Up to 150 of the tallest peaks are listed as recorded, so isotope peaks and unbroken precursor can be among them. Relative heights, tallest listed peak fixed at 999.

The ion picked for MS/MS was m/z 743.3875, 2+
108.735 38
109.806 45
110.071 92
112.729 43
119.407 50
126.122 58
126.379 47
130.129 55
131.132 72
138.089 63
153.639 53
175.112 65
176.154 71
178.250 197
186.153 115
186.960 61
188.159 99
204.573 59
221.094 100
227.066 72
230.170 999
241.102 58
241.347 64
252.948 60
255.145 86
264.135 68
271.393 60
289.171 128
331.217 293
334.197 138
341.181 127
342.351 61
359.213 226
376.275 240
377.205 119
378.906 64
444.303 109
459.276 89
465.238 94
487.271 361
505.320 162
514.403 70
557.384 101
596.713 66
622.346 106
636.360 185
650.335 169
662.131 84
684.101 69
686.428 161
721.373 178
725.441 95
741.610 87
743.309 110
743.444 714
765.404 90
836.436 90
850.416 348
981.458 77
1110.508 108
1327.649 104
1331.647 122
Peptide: [TMT6plex]-EQYAEMEK[TMT6plex]
Est. probability: 0.99
Elemental formula: C59[13C]8H106N12[15N]2O21S; Monoisotopic mass: 1484.7587 Da; Bonds covered: 7 of 7; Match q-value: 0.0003; Protein match: Biogenesis of lysosome-related organelles complex 1 subunit 5 (BLOC1S5, Q8TDH9); Residues: 172-179; Taxon: Homo sapiens
Peak identities: 230.17 tag ion, 487.27 b2, 850.42 b5, 331.22 a1, 376.28 y1, 359.21 b1, 636.36 y3, 721.37 b4, 650.34 b3, 505.32 y2, 1110.51 b7, 622.35 a3, 836.44 y5, 765.40 y4, 459.28 a2, 981.46 b6, 131.13 reporter, 126.12 reporter, 130.13 reporter

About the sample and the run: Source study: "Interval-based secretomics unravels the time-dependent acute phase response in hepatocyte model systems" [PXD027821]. Taxonomy: Homo sapiens. The sample: material: secretome (cell culture supernatant). Digestion enzyme: trypsin. Run on Q Exactive.